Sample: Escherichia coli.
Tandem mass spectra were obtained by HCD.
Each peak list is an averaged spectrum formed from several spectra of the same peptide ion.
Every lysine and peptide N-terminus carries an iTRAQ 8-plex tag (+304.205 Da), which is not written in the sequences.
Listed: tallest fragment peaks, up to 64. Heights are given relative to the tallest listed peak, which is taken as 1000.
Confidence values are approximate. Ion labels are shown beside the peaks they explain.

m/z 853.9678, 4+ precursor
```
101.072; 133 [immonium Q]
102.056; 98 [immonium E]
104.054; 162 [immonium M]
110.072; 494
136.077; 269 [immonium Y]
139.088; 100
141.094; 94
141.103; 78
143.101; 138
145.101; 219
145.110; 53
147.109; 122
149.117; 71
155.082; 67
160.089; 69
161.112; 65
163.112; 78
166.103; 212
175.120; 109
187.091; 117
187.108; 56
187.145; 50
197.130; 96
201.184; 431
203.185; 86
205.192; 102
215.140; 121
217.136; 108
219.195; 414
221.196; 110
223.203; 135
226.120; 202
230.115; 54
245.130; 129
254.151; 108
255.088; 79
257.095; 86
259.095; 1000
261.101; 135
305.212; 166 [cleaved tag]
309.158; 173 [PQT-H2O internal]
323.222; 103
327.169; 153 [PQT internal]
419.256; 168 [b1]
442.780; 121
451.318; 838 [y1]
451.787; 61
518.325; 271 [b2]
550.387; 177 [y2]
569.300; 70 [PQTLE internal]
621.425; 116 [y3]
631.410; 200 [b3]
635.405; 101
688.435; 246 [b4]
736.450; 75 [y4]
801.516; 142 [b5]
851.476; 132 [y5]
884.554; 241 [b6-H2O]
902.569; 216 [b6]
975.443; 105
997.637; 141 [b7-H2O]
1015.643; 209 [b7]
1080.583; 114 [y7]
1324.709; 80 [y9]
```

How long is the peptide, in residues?
It contains 25 residues.

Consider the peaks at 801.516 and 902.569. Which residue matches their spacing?
gap=101.053; residue=threonine (T); residue mass=101.048

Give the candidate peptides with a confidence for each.
NVLGLTLPQTLEQYDVMLTQDDAVK
Confidence: near certain

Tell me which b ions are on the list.
b1, b2, b3, b4, b5, b6 and b7.

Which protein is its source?
Dihydroxy-acid dehydratase (ilvD, P05791), residues 351 to 375.

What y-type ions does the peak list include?
y1, y2, y3, y4, y5, y7 and y9.

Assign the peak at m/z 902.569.
m/z 902.569 is b6: the first 6 residues (NVLGLT), charge 1+.